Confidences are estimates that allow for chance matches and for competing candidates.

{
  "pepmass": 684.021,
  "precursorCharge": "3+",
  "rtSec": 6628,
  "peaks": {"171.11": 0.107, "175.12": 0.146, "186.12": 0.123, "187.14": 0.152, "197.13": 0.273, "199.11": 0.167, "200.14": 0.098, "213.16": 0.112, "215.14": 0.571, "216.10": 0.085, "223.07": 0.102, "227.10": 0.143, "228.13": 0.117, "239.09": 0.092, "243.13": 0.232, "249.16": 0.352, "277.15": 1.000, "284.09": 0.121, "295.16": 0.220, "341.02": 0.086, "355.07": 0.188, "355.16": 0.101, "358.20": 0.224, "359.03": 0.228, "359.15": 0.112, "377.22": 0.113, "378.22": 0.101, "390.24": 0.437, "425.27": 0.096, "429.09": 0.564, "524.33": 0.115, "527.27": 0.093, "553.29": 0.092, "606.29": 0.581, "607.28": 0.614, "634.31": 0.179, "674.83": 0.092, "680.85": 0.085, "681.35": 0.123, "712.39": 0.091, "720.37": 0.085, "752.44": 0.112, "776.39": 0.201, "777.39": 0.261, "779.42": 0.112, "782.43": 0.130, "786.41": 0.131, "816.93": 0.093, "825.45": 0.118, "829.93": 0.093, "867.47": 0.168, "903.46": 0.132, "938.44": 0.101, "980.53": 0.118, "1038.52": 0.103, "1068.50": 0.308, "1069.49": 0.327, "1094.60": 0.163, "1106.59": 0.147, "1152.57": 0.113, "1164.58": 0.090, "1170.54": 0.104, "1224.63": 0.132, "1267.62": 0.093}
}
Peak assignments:
ion	m/z
y1	175.12
b3-H2O	284.09
y3	425.27
y4	524.33
y6	752.44
y14-NH3++	816.93
y14++	825.45
y7	867.47
b9-H2O	938.44
y9	1094.60
First choice: EGDVNLTNLNLDDIVHIR
Conf.: fairly confident, 90%
Formula: C87H144N26O31 | Calculated monoisotopic mass: 2049.0491 Da | Peptide ends: one end was not made by the enzyme | Residues the ladder does not order: E1-V4, N5-L9, N10-L11, D13-I14, H16-I17

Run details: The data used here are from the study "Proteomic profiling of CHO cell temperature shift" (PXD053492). The sample is from Cricetulus griseus. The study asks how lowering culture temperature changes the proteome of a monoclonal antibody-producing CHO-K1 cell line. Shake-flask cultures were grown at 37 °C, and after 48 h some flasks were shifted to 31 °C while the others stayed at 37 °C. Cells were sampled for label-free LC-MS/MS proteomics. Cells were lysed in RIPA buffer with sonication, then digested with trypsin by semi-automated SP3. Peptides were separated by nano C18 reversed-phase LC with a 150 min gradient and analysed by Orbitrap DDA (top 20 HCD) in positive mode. Sample conditions: strain: CHO-K1 (monoclonal antibody producing); material: cells; medium: SFM-II; treatment: temperature shift to 31 °C. Protease used: trypsin. Fragmentation by HCD; spectra measured on Orbitrap Eclipse.